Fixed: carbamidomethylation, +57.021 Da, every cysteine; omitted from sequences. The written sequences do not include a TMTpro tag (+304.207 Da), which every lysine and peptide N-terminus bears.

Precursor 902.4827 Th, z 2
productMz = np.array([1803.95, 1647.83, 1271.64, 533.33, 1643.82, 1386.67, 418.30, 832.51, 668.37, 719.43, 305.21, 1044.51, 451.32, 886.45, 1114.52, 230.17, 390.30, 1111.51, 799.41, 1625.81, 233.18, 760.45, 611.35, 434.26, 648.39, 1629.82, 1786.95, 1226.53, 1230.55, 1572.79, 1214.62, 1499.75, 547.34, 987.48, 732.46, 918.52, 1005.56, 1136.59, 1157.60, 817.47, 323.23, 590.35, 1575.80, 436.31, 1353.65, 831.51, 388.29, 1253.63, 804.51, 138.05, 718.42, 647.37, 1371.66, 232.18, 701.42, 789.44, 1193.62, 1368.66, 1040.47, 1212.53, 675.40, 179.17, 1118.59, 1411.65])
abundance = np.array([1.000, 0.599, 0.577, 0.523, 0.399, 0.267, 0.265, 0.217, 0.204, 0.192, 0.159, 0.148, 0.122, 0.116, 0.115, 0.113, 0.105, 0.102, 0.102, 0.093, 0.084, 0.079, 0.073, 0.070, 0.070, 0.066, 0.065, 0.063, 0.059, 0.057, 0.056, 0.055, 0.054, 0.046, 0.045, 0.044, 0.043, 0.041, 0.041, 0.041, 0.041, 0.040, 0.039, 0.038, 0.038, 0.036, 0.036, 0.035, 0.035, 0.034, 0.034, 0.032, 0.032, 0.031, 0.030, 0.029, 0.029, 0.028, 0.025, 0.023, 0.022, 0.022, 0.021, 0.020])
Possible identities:
1. LN(deam)GGLGTSMGCK | very strong, 99%
Chemical formula: C63[13C]14H132N16[15N]4O24S2
Mass error: -0.4 ppm
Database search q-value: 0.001
Protein: UTP--glucose-1-phosphate uridylyltransferase (Ugp2, A0A9K3Y8H8)
Protein positions: 113-124
Protein's organism: Rattus norvegicus
Order taken from the database: none
Interpreted peaks: whole tag = 305.21; a1 = 390.30; b1 = 418.30; y1 = 451.32; b2 = 533.33; b3 = 590.35; y2 = 611.35; b4 = 647.37; y3 = 668.37; a5 = 732.46; b5 = 760.45; y4 = 799.41; b6 = 817.47; y5 = 886.45; b7 = 918.52; b8 = 1005.56; y7 = 1044.51; b9-H2O = 1118.59; b9 = 1136.59; y8 = 1157.60; b10 = 1193.62; y9 = 1214.62; y10-H2O = 1253.63; y10 = 1271.64; b11 = 1353.65; y11-H2O = 1368.66; y11 = 1386.67; precursor = 1803.95

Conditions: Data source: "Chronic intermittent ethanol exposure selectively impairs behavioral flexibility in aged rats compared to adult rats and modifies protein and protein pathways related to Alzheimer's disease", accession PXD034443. Sample from Rattus norvegicus. Experimental condition: material: hippocampus; time: aged (70 weeks old at start); tmt mix: ethanol gavage and water gavage rats; fraction: 8. Digest: trypsin. The instrument used was Q Exactive HF.